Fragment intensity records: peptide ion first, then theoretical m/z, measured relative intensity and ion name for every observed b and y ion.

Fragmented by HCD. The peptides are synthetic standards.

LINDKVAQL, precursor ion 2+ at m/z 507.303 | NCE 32
132.102, 240 (y(1))
227.175, 400 (b(2))
260.160, 60 (y(2))
341.218, 60 (b(3))
456.245, 40 (b(4))
558.361, 100 (y(5))
584.340, 40 (b(5))
673.388, 110 (y(6))
683.409, 110 (b(6))
754.446, 140 (b(7))
787.431, 999 (y(7))
882.504, 110 (b(8))
900.515, 130 (y(8))

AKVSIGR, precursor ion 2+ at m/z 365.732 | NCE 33
175.119, 310 (y(1))
200.139, 170 (b(2))
232.140, 50 (y(2))
299.208, 50 (b(3))
330.214, 40 (y(6)^2)
345.224, 70 (y(3))
432.257, 639 (y(4))
531.325, 999 (y(5))
659.420, 30 (y(6))

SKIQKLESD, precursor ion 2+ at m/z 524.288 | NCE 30
134.045, 140 (y(1))
216.134, 999 (b(2))
221.077, 420 (y(2))
329.218, 310 (b(3))
414.253, 140 (b(7)^2)
457.277, 70 (b(4))
457.769, 240 (b(8)^2)
480.772, 200 (y(8)^2)
585.372, 120 (b(5))
591.298, 350 (y(5))
719.357, 320 (y(6))
827.499, 220 (b(7))
832.441, 899 (y(7))

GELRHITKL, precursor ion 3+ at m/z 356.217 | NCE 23
132.102, 158 (y(1))
187.071, 210 (b(2))
260.197, 158 (y(2))
297.161, 263 (b(5)^2)
306.197, 53 (y(5)^2)
353.703, 105 (b(6)^2)
361.245, 315 (y(3))
384.248, 315 (y(6)^2)
404.227, 158 (b(7)^2)
440.790, 999 (y(7)^2)
456.257, 105 (b(4))
468.275, 263 (b(8)^2)
474.329, 158 (y(4))
505.311, 53 (y(8)^2)
593.315, 315 (b(5))
706.399, 105 (b(6))
807.447, 105 (b(7))

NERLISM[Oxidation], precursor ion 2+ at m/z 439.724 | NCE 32
166.053, 989 (y(1))
244.093, 60 (b(2))
253.085, 999 (y(2))
257.143, 10 (b(4)^2)
400.194, 529 (b(3))
513.278, 629 (b(4))
626.362, 709 (b(5))
635.354, 170 (y(5))
713.394, 250 (b(6))
764.397, 80 (y(6))

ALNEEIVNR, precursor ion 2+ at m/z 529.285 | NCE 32
175.119, 80 (y(1))
185.128, 260 (b(2))
289.162, 160 (y(2))
299.171, 100 (b(3))
388.230, 360 (y(3))
428.214, 50 (b(4))
437.225, 20 (y(7)^2)
501.314, 470 (y(4))
557.257, 20 (b(5))
630.357, 599 (y(5))
759.400, 440 (y(6))
873.442, 999 (y(7))
986.527, 10 (y(8))

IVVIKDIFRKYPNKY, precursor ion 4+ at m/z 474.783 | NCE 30
182.081, 80 (y(1))
213.160, 360 (b(2))
261.140, 20 (y(4)^2)
310.176, 70 (y(2))
312.228, 40 (b(3))
410.233, 60 (y(9)^3)
491.273, 140 (y(11)^3)
521.272, 110 (y(4))
528.968, 240 (y(12)^3)
558.303, 40 (y(8)^2)
561.991, 999 (y(13)^3)
595.014, 639 (y(14)^3)
614.846, 120 (y(9)^2)
668.434, 20 (b(6))
672.359, 350 (y(10)^2)
684.335, 30 (y(5))
736.406, 899 (y(11)^2)
792.948, 430 (y(12)^2)
842.483, 50 (y(13)^2)

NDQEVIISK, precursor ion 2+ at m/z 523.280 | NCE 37
147.113, 280 (y(1))
230.077, 230 (b(2))
234.145, 999 (y(2))
347.229, 599 (y(3))
358.136, 150 (b(3))
460.313, 400 (y(4))
487.178, 120 (b(4))
559.381, 190 (y(5))
586.247, 60 (b(5))
688.424, 220 (y(6))
816.483, 60 (y(7))
931.509, 30 (y(8))